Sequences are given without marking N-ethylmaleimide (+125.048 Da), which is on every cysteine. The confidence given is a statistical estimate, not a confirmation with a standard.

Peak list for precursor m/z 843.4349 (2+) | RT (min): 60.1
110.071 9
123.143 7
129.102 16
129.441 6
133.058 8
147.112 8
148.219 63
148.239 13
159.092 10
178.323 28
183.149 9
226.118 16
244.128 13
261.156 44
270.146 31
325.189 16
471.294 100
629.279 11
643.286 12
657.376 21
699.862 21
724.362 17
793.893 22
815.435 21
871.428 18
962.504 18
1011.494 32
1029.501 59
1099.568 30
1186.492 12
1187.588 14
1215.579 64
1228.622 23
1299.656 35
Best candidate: VSTVAEHFSAWPLNK (0.99)
Calculated mass: 1684.8573 Da
Precursor error: -1.2 ppm
Bond coverage: 11 of 14
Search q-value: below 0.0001
Observed mass: 1684.855 Da
Stretches of unproven order: S2-T3, S9-A10, P12-L13
Marked peaks:
m/z 110.071: imm. H
m/z 129.102: y1-H2O
m/z 147.112: y1
m/z 159.092: imm. W
m/z 244.128: y2-NH3
m/z 261.156: y2
m/z 270.146: b3-H2O
m/z 325.189: internal-PLN
m/z 471.294: y4
m/z 657.376: y5
m/z 699.862: y12²⁺
m/z 724.362: b7
m/z 793.893: y14²⁺
m/z 815.435: y7
m/z 871.428: b8
m/z 962.504: y8
m/z 1011.494: b10-H2O
m/z 1029.501: b10
m/z 1099.568: y9
m/z 1187.588: a11
m/z 1215.579: b11
m/z 1228.622: y10
m/z 1299.656: y11

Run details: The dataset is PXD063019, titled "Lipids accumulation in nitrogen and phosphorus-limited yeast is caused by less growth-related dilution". Organisms in this study: Yarrowia lipolytica and Rhodotorula toruloides. Sample conditions: strain: IFO0880; material: cells; method: label-free data-dependent acquisition, Orbitrap Fusion Lumos. Protease for the digest: trypsin. The method of fragmentation was HCD.